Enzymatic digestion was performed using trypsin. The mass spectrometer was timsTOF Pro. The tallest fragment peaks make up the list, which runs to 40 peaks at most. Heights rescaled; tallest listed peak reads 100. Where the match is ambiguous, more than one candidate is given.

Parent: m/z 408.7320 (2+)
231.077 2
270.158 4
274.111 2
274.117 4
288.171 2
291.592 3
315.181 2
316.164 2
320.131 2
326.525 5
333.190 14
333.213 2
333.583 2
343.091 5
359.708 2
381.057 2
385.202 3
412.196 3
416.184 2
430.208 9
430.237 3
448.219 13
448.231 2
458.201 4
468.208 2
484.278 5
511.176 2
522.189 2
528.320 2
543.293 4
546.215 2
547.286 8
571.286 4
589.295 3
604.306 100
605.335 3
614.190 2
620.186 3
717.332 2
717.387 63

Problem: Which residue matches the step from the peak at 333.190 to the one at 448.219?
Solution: Difference 115.029, in line with aspartate (D) (residue mass 115.027).

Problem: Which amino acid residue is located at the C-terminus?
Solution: K, lysine.

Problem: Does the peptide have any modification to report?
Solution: Modifications to report: none.

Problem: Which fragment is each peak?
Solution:
m/z 333.190: y2 +WK
m/z 448.219: y3 +D
m/z 547.286: y4 +V
m/z 604.306: y5 +G
m/z 717.387: y6 +L
m/z 484.278: b5
m/z 315.181: y2-H2O
m/z 316.164: y2-NH3
m/z 430.208: y3-H2O
m/z 458.201: int GVDW

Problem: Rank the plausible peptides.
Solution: VLGVDWK
Confidence: firm

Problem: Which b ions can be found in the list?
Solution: b5.

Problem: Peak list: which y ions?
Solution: y2, y3, y4, y5 and y6.

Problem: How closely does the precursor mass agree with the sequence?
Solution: Against the calculated m/z of 408.7343, the error is -5.7 ppm.